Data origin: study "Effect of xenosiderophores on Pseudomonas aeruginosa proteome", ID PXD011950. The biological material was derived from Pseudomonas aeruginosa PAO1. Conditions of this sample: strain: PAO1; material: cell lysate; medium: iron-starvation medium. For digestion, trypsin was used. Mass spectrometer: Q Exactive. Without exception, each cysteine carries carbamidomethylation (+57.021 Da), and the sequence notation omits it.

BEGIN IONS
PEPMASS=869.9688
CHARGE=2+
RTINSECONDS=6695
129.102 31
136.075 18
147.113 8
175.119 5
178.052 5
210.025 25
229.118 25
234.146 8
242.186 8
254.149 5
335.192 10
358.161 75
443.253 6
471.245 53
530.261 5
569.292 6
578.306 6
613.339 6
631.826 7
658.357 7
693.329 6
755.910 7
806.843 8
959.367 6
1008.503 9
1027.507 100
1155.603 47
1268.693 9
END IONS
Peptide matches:
1. IDELIKPVFDAYTSK, probability 99%
Modified residues: none; Calculated mass: 1737.9189 Da; Intensity explained: 84%; Bonds covered: 9 of 14; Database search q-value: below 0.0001; Measured neutral mass: 1737.923 Da; Residues whose order the peaks leave open: I1-D2, P7-D10, A11-Y12
Assigned peaks:
147.113,y1+ +K
234.146,y2+ +S
335.192,y3+ +T
569.292,y5+ +AY
1027.507,y9+
1155.603,y10+ +K
578.306,y10++
1268.693,y11+ +I
755.910,y13++ +EL
229.118,b2+ +ID
358.161,b3+ +E
471.245,b4+ +L
129.102,y1-H2O+
443.253,a4+
242.186,int IK
530.261,int PVFDA
693.329,int PVFDAY
136.075,imm. Y